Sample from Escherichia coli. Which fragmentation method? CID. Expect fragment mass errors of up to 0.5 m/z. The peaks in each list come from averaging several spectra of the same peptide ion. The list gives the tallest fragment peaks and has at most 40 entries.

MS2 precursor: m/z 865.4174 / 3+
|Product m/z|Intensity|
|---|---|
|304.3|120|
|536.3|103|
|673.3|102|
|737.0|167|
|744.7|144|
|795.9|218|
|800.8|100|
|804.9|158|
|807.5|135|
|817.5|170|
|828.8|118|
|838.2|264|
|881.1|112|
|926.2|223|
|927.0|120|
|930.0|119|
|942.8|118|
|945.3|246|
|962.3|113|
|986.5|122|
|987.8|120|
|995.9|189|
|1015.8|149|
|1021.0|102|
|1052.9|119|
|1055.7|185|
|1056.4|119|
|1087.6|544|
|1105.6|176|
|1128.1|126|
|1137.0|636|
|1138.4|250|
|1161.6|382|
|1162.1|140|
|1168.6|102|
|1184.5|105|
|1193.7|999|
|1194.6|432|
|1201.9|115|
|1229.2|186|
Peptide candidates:
#1 HAIVAITEHM[+15.9949]C[+57.0215]DVDELAHFIEK: 90%
Molecular formula: C113H176N30O36S2
Calculated monoisotopic mass: 2593.2305 Da
Bond coverage: 10 of 21
Protein's organism: Escherichia coli
Residues the ladder does not order: A5-I6, E8-D14, E15-L16, F19-K22
Peak identities: 304.3 is b3-H2O | 536.3 is y4 | 673.3 is y5 | 795.9 is b14-H2O++ | 804.9 is b14++ | 807.5 is a8 | 817.5 is b8-H2O | 926.2 is b16++ | 945.3 is y15++ | 986.5 is y8 | 995.9 is y16++ | 1021.0 is b18-H2O++ | 1087.6 is y18++ | 1128.1 is y19-H2O++ | 1137.0 is y19++ | 1193.7 is y20++ | 1229.2 is y21++